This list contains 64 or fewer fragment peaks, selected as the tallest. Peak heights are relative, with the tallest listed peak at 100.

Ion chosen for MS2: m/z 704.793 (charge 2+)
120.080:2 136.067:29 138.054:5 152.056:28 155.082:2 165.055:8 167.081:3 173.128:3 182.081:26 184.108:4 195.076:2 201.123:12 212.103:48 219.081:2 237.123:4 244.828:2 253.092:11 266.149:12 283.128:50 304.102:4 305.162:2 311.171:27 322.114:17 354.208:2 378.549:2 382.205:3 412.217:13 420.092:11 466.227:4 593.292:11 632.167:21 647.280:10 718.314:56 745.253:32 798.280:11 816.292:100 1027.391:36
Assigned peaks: 182.081 [y1 +Y] | 283.128 [y2 +T] | 593.292 [y5 +PNV] | 253.092 [b2 +HD] | 420.092 [b3 +S[Phospho]] | 632.167 [b5 +PD] | 745.253 [b6 +L] | 816.292 [b7 +A] | 1027.391 [b9 +PN] | 322.114 [b3-H3PO4] | 647.280 [b6-H3PO4] | 718.314 [b7-H3PO4] | 798.280 [b7-H2O] | 173.128 [internal VT-CO] | 184.108 [internal PN-CO] | 201.123 [internal VT] | 212.103 [internal PN] | 311.171 [internal PNV] | 382.205 [internal APNV] | 412.217 [internal PNVT]
Top candidate: HDS[Phospho]PDLAPNVTY, very strong
PTMs: phosphorylation on S3; Elemental formula: C58H86N15O24P; Calculated monoisotopic mass: 1407.5708 Da; Matched intensity: 82%; Backbone bonds with an ion: 8 of 11; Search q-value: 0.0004; Precursor neutral mass: 1407.571 Da; Peptide ends: one end was not made by the enzyme

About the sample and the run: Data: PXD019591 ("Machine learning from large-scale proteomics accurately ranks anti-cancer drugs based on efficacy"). Species of origin: Homo sapiens. The sample: material: cancer cell line. Peptides were generated by digestion with trypsin. These spectra were measured on Q Exactive Plus.